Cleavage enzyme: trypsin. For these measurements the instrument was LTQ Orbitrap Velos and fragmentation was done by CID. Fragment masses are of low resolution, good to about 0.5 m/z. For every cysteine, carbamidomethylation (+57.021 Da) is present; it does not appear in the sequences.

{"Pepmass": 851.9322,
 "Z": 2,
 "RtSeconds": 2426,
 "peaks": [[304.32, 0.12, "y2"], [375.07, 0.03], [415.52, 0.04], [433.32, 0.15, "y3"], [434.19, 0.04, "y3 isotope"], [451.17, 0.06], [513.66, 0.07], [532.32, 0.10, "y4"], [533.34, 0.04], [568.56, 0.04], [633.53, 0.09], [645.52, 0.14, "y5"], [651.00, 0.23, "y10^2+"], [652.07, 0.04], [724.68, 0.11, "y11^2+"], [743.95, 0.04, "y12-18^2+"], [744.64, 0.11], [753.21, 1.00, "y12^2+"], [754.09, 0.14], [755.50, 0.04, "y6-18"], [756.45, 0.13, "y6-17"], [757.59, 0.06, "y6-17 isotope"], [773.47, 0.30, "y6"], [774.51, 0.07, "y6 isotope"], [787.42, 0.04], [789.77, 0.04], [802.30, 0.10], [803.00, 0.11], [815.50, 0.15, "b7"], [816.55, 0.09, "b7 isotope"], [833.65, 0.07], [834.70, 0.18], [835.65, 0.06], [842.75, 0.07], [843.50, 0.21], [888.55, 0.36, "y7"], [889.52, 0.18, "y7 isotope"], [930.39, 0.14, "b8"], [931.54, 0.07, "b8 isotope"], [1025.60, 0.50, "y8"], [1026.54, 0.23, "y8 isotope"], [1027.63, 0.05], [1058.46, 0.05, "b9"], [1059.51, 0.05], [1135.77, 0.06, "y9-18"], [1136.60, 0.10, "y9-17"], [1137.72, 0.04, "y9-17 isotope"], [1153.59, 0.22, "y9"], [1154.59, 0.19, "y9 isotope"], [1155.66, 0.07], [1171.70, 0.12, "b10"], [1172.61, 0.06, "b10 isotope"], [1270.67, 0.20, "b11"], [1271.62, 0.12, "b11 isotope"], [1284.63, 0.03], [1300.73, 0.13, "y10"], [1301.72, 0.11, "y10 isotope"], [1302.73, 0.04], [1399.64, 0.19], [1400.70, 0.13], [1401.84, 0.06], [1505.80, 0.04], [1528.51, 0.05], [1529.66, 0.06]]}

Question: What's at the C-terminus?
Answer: R, that is, arginine.

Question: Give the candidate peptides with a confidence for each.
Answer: VVGFFQHDQLVEER, 99%

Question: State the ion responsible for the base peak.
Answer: Identity of m/z 753.21: y12^2+ - the last 12 residues (GFFQHDQLVEER), charge 2+.

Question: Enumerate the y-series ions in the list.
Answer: y2, y3, y4, y5, y6, y7, y8, y9, y10, y11 and y12.

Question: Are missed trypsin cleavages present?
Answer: It has none.

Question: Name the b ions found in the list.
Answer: b7, b8, b9, b10 and b11.